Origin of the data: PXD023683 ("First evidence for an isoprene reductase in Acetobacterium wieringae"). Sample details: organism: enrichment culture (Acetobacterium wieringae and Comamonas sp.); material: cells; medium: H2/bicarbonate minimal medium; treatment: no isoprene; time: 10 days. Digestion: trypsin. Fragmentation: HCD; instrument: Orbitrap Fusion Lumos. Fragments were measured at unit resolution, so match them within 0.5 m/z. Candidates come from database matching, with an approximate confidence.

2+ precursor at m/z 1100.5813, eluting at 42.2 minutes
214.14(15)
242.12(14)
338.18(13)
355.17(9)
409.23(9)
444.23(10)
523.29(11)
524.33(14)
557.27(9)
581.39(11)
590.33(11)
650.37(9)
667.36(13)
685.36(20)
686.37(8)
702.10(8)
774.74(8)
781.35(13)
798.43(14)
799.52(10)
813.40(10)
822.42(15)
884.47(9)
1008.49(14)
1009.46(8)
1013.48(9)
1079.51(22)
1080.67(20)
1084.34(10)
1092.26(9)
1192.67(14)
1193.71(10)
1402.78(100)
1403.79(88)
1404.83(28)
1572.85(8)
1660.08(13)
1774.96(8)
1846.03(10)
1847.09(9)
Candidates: {"QILADSGLPIIAADTMAEAATK": 0.99}
Mods: none
Formula: C95H162N24O33S
Monoisotopic mass: 2199.1457 Da
Mass error: +1.1 ppm
Bond coverage: 9 of 21
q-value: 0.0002
Fragment assignments:
| m/z | ion |
|---|---|
| 214.14 | a2 |
| 242.12 | b2 |
| 338.18 | b3-NH3 |
| 355.17 | b3 |
| 409.23 | b4-NH3 |
| 523.29 | b5-H2O |
| 524.33 | b5-NH3 |
| 590.33 | y6 |
| 667.36 | b7-H2O |
| 685.36 | b7 |
| 686.37 | b7 13C |
| 702.10 | y14^2 |
| 781.35 | b8-NH3 |
| 798.43 | b8 |
| 822.42 | y8 |
| 1008.49 | y10 or b10 |
| 1079.51 | y11 |
| 1192.67 | b12 or y12 |
| 1402.78 | y14 |
| 1403.79 | y14 13C |
| 1572.85 | y16 |
| 1774.96 | y18 |
| 1846.03 | y19 |
| 1847.09 | y19 13C |